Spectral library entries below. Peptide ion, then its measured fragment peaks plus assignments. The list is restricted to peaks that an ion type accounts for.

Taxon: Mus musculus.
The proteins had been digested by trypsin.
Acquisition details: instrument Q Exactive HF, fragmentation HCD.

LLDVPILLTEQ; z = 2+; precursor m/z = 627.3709
130.050  66 (y1-NH3)
147.076  100 (y1)
199.180  55 (a2)
227.176  34 (b2)
258.109  39 (y2-H2O)
276.119  10 (y2)
312.154  13 (int(DVP))
324.228  55 (int(PIL))
328.186  11 (int(LDV))
342.202  69 (b3)
377.165  19 (y3)
413.275  12 (a4)
437.313  19 (int(PILL))
441.272  9 (b4)
490.255  13 (y4)
538.322  11 (b5)
Estimated confidence: 99%